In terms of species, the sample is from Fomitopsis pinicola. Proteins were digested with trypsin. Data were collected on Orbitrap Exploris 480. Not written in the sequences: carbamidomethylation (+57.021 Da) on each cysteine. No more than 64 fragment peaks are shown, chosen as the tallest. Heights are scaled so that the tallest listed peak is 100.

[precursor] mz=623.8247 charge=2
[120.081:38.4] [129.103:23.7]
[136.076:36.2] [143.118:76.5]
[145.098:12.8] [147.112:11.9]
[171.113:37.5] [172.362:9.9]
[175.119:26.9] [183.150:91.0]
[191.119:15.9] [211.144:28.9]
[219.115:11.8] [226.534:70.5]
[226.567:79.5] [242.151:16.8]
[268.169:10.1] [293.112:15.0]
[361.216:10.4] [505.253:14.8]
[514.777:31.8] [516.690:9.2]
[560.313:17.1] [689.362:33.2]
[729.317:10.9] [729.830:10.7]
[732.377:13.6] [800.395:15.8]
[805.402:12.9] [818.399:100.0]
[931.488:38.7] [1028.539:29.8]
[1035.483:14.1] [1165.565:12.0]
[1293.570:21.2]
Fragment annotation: 175.119: y1 +R, 361.216: y3 +VS, 560.313: y5 +AQ, 689.362: y6 +E, 818.399: y7 +E, 931.488: y8 +I, 1028.539: y9 +P, 514.777: y9 2+, 219.115: b2 +FA, 800.395: y7-H2O, 191.119: a2, 120.081: immonium F
Proposed sequence: FAPIEEAQVSR
Certainty: 0.99
Mods: none | Calculated monoisotopic mass: 1245.6354 Da | Precursor mass error: -0.4 ppm | Matched intensity: 37% | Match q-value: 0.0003 | Stretches of unproven order: F1-A2, A7-Q8, V9-S10
Probably co-isolated: AVAGIYEETEDGKGSWR, charge 3, m/z 623.30; its peaks: 171.113: b2, 242.151: b3, 505.253: y4, 805.402: y7, 1035.483: y9, 1293.570: y11